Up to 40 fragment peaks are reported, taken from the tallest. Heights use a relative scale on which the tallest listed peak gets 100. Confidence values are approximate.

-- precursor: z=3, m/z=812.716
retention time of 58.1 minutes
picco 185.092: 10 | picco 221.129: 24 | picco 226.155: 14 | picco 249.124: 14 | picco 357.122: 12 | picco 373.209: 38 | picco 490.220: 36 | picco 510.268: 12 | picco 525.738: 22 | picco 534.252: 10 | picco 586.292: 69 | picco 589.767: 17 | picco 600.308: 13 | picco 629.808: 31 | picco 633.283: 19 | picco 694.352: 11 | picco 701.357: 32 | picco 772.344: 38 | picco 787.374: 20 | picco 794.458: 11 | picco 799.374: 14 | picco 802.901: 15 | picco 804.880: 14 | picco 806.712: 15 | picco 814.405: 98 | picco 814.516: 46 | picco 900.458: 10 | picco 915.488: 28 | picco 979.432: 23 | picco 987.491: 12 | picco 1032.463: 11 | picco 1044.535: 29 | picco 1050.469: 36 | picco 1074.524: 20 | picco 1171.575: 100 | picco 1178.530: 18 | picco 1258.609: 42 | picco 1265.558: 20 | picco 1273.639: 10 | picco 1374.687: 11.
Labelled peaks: y3 +PEK = 373.209 | y4 +H = 510.268 | y6 +NY = 787.374 | y7 +I = 900.458 | y8 +S = 987.491 | y9 +S = 1074.524 | y10 +P = 1171.575 | y10++ = 586.292 | y11 +S = 1258.609 | y11++ = 629.808 | b2 +C(+125.05)Q = 357.122 | b8 = 979.432 | b8++ = 490.220 | b9 +A = 1050.469 | b9++ = 525.738 | b10 +Q = 1178.530 | b10++ = 589.767 | b11 +S = 1265.558 | b11++ = 633.283 | b18++ = 1032.463 | prec-H2O+++ = 806.712 | SP internal = 185.092 | PK internal = 226.155
Best hit: C(+125.05)QPKPANDAQSPSSINYHPEK
Confidence: firm
Modifications: N-ethylmaleimide on C1
Backbone bonds with an ion: 11 of 20
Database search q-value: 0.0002
Protein match: serine C-palmitoyltransferase (lace, Q9U912)
Location: 59-79
Protein's organism: Drosophila melanogaster
Residues the ladder does not order: C1-Q2, P3-D8, N16-Y17, P19-K21

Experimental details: Organism: Drosophila melanogaster. Conditions of this sample: strain: S2R+; material: cells; silac mix: Hakai knockdown (heavy) vs lacZ control knockdown (light), forward. Digestion: trypsin. Precursors were fragmented using HCD; instrument: Q Exactive Plus.